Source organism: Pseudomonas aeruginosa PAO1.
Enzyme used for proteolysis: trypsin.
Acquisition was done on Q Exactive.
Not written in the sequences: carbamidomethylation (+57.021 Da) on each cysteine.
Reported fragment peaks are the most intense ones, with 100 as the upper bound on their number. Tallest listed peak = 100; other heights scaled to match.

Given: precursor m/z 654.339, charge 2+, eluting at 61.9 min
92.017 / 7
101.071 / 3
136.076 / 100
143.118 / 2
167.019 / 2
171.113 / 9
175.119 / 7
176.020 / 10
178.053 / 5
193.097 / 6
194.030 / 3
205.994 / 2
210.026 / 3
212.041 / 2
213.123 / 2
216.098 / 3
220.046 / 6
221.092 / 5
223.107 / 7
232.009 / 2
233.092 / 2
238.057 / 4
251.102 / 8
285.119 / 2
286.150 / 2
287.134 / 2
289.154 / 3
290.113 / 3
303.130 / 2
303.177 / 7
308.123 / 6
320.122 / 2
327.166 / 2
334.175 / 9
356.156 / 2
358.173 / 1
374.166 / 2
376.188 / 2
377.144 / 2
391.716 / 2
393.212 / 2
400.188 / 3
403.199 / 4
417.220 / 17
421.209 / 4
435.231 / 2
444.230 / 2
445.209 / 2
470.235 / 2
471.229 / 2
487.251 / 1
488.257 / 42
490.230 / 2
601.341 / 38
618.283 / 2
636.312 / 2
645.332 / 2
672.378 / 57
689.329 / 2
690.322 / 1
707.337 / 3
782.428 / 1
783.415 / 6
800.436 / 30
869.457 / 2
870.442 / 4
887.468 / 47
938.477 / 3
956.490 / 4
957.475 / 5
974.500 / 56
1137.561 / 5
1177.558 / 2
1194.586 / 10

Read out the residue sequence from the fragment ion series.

Precursor m/z = 654.339, charge = 2+, neutral mass = 1306.663 Da.

From the C-terminus, the y series, with water plus one proton (19.018) as its origin:
y1 175.119: +156.101 = R
y2 303.177: +128.058 = Q
y3 417.220: +114.043 = N
y4 488.257: +71.037 = A
y5 601.341: +113.084 = L/I
y6 672.378: +71.037 = A
y7 800.436: +128.058 = Q
y8 887.468: +87.032 = S
y9 974.500: +87.032 = S
y10 1137.561: +163.061 = Y
y11 1194.586: +57.025 = G
From the final y ion to the whole peptide (MH+): 113.08 = L/I

Here is the b series, read from the N-terminus and starting from a proton (1.007):
b2 171.113: +170.106 = tentatively A + V, or G + L/I, order unknown
b3 334.175: +163.062 = Y
b4 421.209: +87.034 = S
b? 707.337: +286.128 = an unassigned stretch

Matched to LGYSSQALANQR, 1306.663 Da calc. Caveat: nothing in these steps tells L from I.

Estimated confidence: very strong, 99%
Identified fragments:
  101.071 immonium Q
  136.076 immonium Y
  143.118 a2
  171.113 b2
  175.119 y1
  193.097 internal-GY-28
  216.098 internal-SQ
  221.092 internal-GY
  223.107 internal-YS-28
  233.092 internal-YS-18
  251.102 internal-YS
  285.119 internal-SSQ-18
  286.150 y2-17
  287.134 internal-SQA
  290.113 internal-GYS-18
  303.130 internal-SSQ
  303.177 y2
  308.123 internal-GYS
  334.175 b3
  374.166 internal-SSQA
  393.212 a4
  403.199 b4-18
  417.220 y3
  421.209 b4
  435.231 y8-18^2
  471.229 y4-17
  488.257 y4
  490.230 b5-18
  601.341 y5
  618.283 b6-18
  645.332 precursor-18^2
  672.378 y6
  689.329 b7-18
  707.337 b7
  783.415 y7-17
  800.436 y7
  869.457 y8-18
  870.442 y8-17
  887.468 y8
  956.490 y9-18
  957.475 y9-17
  974.500 y9
  1137.561 y10
  1177.558 y11-17
  1194.586 y11